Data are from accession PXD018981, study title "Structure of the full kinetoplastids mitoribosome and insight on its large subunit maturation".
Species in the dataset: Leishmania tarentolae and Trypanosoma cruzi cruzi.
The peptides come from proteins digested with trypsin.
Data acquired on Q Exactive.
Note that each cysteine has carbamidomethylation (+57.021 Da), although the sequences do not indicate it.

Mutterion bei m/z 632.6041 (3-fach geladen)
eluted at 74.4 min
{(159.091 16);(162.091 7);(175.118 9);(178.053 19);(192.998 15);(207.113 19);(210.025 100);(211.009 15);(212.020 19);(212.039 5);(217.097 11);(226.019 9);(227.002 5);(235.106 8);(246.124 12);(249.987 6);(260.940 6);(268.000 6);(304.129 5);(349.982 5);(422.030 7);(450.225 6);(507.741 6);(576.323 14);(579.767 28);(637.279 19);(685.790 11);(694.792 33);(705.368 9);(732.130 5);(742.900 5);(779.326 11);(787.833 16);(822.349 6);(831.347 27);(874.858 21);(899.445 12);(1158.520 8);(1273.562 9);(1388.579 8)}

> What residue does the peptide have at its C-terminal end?
Arginine (R)

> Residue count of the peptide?
Its length is 16 residues.

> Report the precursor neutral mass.
Using (m/z − 1.00728) × 3, the mass is 1894.790 Da.

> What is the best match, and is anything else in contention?
FSSWDDGSDGHEWKSR (near certain)

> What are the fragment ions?
175.118: y1; 576.323: y4; 705.368: y5; 899.445: y7; 450.225: y7 2+; 507.741: y8 2+; 1158.520: y10; 579.767: y10 2+; 1273.562: y11; 637.279: y11 2+; 1388.579: y12; 694.792: y12 2+; 787.833: y13 2+; 831.347: y14 2+; 874.858: y15 2+; 235.106: b2; 685.790: y12-H2O 2+; 779.326: y13-NH3 2+; 822.349: y14-H2O 2+; 217.097: b2-H2O; 304.129: b3-H2O; 207.113: a2; 159.091: immonium W